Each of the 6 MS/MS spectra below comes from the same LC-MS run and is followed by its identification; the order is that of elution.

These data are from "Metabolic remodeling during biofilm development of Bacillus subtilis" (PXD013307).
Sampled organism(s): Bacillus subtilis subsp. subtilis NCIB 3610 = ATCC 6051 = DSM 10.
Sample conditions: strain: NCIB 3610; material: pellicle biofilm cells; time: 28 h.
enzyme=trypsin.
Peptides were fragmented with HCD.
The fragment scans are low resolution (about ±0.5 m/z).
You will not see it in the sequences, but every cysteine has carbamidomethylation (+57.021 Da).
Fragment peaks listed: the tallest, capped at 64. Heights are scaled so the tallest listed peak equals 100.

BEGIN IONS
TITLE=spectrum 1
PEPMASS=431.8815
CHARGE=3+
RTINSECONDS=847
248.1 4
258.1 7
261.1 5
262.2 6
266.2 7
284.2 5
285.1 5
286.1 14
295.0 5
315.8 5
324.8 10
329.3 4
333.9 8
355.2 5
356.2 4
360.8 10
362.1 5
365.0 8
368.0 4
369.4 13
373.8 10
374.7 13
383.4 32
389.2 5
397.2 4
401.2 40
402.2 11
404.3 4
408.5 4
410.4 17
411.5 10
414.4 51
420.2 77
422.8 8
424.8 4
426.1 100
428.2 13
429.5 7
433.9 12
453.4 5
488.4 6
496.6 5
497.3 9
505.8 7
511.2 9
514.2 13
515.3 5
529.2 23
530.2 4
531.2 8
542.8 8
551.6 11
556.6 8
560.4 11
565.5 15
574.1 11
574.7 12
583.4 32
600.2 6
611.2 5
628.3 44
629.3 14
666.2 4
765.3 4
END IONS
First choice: REDLNHTGSHK
Estimated confidence: 99%
PTMs: none | Intensity explained: 45% | Source protein: Tryptophan synthase beta chain (trpB, P07600)
Fragment annotation:
284.2  y2
428.2  y4
529.2  y5
286.1  b2
401.2  b3
514.2  b4
628.3  b5
765.3  b6
433.9  b7(2+)
505.8  b9(2+)
574.7  b10(2+)
266.2  y2-18
511.2  y5-18
324.8  y6-18(2+)
383.4  b6(2+) or b10(3+)
426.1  precursor-18(3+)
402.2  b3 isotope
515.3  b4 isotope
530.2  y5 isotope
629.3  b5 isotope

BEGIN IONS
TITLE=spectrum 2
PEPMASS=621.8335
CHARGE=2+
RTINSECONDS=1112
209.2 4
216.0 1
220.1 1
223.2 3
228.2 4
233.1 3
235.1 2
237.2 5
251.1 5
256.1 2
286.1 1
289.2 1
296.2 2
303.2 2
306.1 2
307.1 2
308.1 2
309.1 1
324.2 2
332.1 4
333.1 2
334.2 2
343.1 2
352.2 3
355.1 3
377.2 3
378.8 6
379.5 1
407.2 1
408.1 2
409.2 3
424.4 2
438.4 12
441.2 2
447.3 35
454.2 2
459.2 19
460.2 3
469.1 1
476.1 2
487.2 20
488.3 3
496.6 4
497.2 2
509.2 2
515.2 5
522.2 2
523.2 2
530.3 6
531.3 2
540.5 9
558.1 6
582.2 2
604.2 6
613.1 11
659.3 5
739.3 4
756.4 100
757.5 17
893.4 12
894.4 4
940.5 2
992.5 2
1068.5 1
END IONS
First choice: YSVHPEQVKR
Estimated confidence: 99%
PTMs: none | Intensity explained: 74% | Source protein: 4-deoxy-L-threo-5-hexosulose-uronate ketol-isomerase (kduI, P50843)
Fragment annotation:
303.2  y2
530.3  y4
659.3  y5
756.4  y6
378.8  y6(2+)
893.4  y7
447.3  y7(2+)
540.5  y9(2+)
251.1  b2
487.2  b4
940.5  b8
1068.5  b9
739.3  y6-17
438.4  y7-18(2+)
233.1  b2-18
332.1  b3-18
223.2  a2
459.2  a4
613.1  precursor-18(2+)
488.3  b4 isotope
531.3  y4 isotope
757.5  y6 isotope
894.4  y7 isotope

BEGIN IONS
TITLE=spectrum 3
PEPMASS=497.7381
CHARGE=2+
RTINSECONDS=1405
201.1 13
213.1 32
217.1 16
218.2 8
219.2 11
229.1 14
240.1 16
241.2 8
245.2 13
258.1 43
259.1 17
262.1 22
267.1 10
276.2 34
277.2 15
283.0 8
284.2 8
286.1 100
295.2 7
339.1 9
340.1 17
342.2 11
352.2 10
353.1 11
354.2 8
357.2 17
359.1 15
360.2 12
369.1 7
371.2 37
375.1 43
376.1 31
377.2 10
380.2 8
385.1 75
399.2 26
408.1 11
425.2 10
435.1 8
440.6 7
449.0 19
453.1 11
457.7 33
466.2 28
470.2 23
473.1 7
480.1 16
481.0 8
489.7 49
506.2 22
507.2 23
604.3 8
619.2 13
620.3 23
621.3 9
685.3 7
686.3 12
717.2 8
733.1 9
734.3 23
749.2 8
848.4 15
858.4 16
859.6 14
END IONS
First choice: M(ox)NNLMVEK
Estimated confidence: 99%
PTMs: oxidation on M1 | Intensity explained: 20% | Source protein: D-aminopeptidase (dppA, P26902)
Fragment annotation:
276.2  y2
375.1  y3
506.2  y4
619.2  y5
262.1  b2
620.3  b5
848.4  b7
258.1  y2-18
359.1  b3-17
621.3  b5 isotope

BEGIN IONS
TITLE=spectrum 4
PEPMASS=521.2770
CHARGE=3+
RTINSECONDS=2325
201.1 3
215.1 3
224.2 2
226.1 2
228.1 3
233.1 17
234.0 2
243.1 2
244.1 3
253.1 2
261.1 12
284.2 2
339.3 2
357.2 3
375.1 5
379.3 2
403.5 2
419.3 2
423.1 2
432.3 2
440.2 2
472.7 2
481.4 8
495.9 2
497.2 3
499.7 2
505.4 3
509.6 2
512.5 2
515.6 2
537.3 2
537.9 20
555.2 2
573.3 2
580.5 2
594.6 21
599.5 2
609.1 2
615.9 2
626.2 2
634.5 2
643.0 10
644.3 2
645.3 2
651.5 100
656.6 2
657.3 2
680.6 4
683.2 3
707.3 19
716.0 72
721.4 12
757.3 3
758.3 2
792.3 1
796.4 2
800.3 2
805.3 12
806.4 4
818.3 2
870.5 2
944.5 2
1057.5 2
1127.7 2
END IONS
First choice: MENLLRPIYQER
Estimated confidence: 99%
PTMs: none | Intensity explained: 71% | Source protein: Uncharacterized protein YgxA (ygxA, Q04385)
Fragment annotation:
805.3  y6
403.5  y6(2+)
481.4  y7(2+)
537.9  y8(2+)
594.6  y9(2+)
651.5  y10(2+)
716.0  y11(2+)
261.1  b2
375.1  b3
757.3  b6
379.3  b6(2+)
944.5  y7-17
233.1  a2
573.3  a5
707.3  y11-17(2+) or y11-18(2+)
806.4  y6 isotope

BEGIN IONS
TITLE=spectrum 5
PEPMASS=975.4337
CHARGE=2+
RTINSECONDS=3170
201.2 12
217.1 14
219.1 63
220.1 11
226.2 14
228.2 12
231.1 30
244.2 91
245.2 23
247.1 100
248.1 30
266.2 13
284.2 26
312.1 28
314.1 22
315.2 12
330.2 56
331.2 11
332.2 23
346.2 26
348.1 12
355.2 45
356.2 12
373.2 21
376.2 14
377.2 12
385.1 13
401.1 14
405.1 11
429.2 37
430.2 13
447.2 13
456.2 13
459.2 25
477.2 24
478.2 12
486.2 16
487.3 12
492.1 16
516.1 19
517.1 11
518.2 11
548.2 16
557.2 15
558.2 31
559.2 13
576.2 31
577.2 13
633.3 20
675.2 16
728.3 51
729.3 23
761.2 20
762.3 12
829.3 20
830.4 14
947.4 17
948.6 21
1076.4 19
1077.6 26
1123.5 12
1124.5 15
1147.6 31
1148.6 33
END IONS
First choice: SPFCSFTFFTPDMTHK
Estimated confidence: 90%
PTMs: only the fixed ones | Intensity explained: 17% | Source protein: Alpha-acetolactate decarboxylase (alsD, Q04777)
Fragment annotation:
284.2  y2
385.1  y3
516.1  y4
728.3  y6
829.3  y7
1123.5  y9
332.2  b3
492.1  b4
266.2  y2-18
314.1  b3-18
729.3  y6 isotope
830.4  y7 isotope

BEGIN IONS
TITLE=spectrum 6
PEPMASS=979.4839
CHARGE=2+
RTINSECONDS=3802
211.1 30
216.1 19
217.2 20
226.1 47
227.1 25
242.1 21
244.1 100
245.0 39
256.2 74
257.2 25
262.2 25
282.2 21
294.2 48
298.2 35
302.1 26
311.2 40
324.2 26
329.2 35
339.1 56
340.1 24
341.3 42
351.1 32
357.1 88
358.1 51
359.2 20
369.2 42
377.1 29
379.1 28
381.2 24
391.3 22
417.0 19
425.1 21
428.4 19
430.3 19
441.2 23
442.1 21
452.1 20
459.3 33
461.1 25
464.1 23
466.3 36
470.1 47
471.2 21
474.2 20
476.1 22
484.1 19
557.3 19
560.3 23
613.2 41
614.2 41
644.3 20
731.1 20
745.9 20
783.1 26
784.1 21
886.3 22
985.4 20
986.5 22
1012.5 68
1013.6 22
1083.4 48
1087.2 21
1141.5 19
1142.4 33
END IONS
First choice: ENILLFSDENGIFGDFK
Estimated confidence: 99%
PTMs: none | Intensity explained: 30% | Source protein: Uncharacterized protein YhzB (yhzB, O31588)
Fragment annotation:
294.2  y2
466.3  y4
613.2  y5
1141.5  y10
244.1  b2
357.1  b3
470.1  b4
391.3  y3-18
226.1  b2-18
339.1  b3-18
452.1  b4-18
216.1  a2
329.2  a3
471.2  b4 isotope